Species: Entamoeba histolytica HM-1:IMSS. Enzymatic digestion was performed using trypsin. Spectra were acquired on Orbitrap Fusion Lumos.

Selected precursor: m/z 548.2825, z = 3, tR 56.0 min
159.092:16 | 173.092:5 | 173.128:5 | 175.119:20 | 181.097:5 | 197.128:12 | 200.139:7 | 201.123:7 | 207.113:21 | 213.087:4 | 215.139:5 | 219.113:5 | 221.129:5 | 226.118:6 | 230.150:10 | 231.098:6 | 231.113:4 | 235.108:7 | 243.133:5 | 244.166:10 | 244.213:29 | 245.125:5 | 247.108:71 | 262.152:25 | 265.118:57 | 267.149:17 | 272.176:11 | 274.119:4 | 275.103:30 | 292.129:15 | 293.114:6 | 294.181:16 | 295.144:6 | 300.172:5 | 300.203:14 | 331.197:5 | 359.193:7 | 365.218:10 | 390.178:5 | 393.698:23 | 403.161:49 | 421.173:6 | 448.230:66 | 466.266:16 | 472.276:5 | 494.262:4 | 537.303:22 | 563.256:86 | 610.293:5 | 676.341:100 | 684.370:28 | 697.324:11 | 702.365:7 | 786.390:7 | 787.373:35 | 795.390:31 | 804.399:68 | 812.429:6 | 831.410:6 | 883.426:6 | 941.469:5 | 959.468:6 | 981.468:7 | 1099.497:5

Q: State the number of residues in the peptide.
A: It contains 14 residues.

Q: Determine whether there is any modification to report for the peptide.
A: Modifications to report: none.

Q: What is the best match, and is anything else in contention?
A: TKIETEEQFATAFK
Chance of being right: 0.99

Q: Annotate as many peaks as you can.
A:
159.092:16 unassigned | 173.092:5 unassigned | 173.128:5 unassigned | 175.119:20 unassigned | 181.097:5 unassigned | 197.128:12 unassigned | 200.139:7 unassigned | 201.123:7 unassigned | 207.113:21 unassigned | 213.087:4 unassigned | 215.139:5 unassigned | 219.113:5 unassigned | 221.129:5 unassigned | 226.118:6 unassigned | 230.150:10 b2 | 231.098:6 unassigned | 231.113:4 unassigned | 235.108:7 unassigned | 243.133:5 unassigned | 244.166:10 unassigned | 244.213:29 unassigned | 245.125:5 unassigned | 247.108:71 unassigned | 262.152:25 unassigned | 265.118:57 unassigned | 267.149:17 unassigned | 272.176:11 unassigned | 274.119:4 unassigned | 275.103:30 unassigned | 292.129:15 unassigned | 293.114:6 unassigned | 294.181:16 y2 | 295.144:6 unassigned | 300.172:5 unassigned | 300.203:14 unassigned | 331.197:5 unassigned | 359.193:7 unassigned | 365.218:10 y3 | 390.178:5 unassigned | 393.698:23 unassigned | 403.161:49 unassigned | 421.173:6 unassigned | 448.230:66 unassigned | 466.266:16 y4 | 472.276:5 b4 | 494.262:4 unassigned | 537.303:22 y5 | 563.256:86 unassigned | 610.293:5 unassigned | 676.341:100 unassigned | 684.370:28 y6 | 697.324:11 unassigned | 702.365:7 b6 | 786.390:7 unassigned | 787.373:35 unassigned | 795.390:31 unassigned | 804.399:68 unassigned | 812.429:6 y7 | 831.410:6 b7 | 883.426:6 unassigned | 941.469:5 y8 | 959.468:6 b8 | 981.468:7 unassigned | 1099.497:5 unassigned
Another precursor seems to contribute: EYQLDWSR/2 at m/z 548.76, with 175.119 (y1); 262.152 (y2); 293.114 (b2); 421.173 (b3); 448.230 (y3); 563.256 (y4); 676.341 (y5); 804.399 (y6)